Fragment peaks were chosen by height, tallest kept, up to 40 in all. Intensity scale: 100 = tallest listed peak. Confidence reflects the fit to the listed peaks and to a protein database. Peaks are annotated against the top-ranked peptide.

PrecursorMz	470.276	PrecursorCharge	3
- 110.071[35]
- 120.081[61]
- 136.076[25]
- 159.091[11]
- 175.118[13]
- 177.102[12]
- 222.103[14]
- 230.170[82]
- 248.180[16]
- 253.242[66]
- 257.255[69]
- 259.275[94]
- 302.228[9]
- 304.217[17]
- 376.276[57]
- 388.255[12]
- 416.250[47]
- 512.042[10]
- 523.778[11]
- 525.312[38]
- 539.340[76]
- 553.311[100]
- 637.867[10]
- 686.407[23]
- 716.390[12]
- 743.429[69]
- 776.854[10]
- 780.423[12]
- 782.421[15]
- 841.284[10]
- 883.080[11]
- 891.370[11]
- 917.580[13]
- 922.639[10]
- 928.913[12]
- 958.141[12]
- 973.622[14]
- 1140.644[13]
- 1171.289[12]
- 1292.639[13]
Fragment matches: 376.276 y1 +K[TMT6plex], 539.340 y2 +Y, 686.407 y3 +F, 743.429 y4 +G, 416.250 b1 +[TMT6plex]-W, 553.311 b2 +H, 388.255 a1, 525.312 a2, 110.071 imm. H, 120.081 imm. F, 136.076 imm. Y, 159.091 imm. W, 230.170 intact tag
Top hit: [TMT6plex]-WHLGFYK[TMT6plex] (near certain)
Formula: C65[13C]8H103N13[15N]2O13
Precursor neutral mass: 1407.806 Da
Order not fixed by the main ion series: none

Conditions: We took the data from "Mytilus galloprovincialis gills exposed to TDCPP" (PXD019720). Sample source (organism): Mytilus galloprovincialis. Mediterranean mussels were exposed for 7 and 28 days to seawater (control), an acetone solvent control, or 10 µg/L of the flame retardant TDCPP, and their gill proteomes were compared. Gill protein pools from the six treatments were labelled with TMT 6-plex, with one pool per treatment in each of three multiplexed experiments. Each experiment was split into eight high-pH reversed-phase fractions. Experimental condition: run type: fraction series; material: gills; mixed conditions: control, solvent control (acetone) and TDCPP 10 µg/L at 7 and 28 days; extract: high pH reversed-phase peptide fraction; fraction: fraction 8. Protease used: trypsin. Note that the instrument was LTQ Orbitrap Elite.